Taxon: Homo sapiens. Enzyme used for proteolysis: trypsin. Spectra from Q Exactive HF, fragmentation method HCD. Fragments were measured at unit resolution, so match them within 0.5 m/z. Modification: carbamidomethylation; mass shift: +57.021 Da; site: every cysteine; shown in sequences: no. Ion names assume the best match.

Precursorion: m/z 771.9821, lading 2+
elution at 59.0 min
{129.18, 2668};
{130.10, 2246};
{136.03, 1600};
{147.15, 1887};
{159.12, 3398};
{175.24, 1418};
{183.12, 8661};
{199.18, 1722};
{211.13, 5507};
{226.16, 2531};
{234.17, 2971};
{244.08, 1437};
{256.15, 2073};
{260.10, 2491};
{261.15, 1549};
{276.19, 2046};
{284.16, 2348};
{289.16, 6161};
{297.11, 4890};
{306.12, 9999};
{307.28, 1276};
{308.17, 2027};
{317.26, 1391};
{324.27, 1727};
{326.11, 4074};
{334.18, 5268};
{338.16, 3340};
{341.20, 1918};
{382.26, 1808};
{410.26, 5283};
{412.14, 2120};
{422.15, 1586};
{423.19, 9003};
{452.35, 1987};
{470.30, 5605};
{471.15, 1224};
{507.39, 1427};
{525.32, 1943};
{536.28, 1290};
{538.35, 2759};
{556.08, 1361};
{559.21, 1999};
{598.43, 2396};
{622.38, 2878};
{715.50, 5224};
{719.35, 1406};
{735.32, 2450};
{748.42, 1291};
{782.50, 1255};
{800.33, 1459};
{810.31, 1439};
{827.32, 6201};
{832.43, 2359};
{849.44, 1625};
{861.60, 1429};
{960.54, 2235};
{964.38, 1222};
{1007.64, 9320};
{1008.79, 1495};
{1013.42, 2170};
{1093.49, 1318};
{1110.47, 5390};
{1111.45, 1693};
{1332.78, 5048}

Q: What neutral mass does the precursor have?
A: The value is 1541.950 Da, the product of (m/z − 1.00728) and 2.

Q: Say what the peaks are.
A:
- 147.15: y1 +K
- 260.10: y2 +L
- 470.30: y4 +PI
- 598.43: y5 +K
- 782.50: y7 +AI
- 1007.64: y9 +PQ
- 1332.78: y12 +PLD
- 715.50: y13^2+ +P
- 211.13: b2 +LP
- 308.17: b3 +P
- 536.28: b5 +LD
- 832.43: b8 +PQA
- 452.35: y4-H2O
- 183.12: a2
- 471.15: y4 isotope
- 1008.79: y9 isotope

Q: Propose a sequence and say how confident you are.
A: LPPLDPQAIKPILK [99%]

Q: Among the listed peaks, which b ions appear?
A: b2, b3, b5 and b8.

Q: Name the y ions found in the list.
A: y1, y2, y4, y5, y7, y9, y12 and y13.

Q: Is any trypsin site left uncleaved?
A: There are none.

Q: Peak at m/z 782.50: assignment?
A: At m/z 782.50 the ion is y7, which denotes the last 7 residues (AIKPILK), charge 1+.